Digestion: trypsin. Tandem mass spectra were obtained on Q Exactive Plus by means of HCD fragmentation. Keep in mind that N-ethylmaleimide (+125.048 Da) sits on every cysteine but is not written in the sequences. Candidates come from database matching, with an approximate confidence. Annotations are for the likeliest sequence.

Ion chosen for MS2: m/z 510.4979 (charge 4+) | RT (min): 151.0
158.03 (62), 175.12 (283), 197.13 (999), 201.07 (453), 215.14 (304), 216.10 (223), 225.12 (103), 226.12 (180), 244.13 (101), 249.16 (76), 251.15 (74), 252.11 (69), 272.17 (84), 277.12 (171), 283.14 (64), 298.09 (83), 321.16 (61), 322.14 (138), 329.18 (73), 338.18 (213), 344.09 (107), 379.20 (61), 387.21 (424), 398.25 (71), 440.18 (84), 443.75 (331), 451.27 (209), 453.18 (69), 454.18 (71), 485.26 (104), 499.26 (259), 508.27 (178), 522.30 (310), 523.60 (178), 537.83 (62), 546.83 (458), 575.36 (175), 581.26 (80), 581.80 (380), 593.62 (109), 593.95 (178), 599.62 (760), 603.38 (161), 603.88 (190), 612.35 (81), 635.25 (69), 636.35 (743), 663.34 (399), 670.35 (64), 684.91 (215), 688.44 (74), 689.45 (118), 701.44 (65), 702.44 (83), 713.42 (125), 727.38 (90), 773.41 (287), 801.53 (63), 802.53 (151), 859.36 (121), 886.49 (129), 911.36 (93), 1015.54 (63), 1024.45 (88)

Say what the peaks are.
175.12 is y1, 215.14 is a2, 225.12 is b2-H2O, 244.13 is internal-DK, 251.15 is internal-LH, 252.11 is internal-HN, 277.12 is internal-FE, 321.16 is y2-NH3, 338.18 is y2, 344.09 is internal-CD, 387.21 is y6 2+, 440.18 is internal-YFE, 443.75 is y7 2+, 451.27 is y3, 453.18 is b3-H2O, 485.26 is y11 3+, 499.26 is y8-H2O 2+, 508.27 is y8 2+, 522.30 is y4, 523.60 is y12 3+, 581.80 is y9 2+, 599.62 is y13 3+, 635.25 is internal-CDKY, 636.35 is y5, 663.34 is y10 2+, 727.38 is y11 2+, 773.41 is y6, 859.36 is b6-H2O, 886.49 is y7, 1015.54 is y8, 1024.45 is b7

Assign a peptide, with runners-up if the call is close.
EICDKYFELHNAIYR, firm, 99%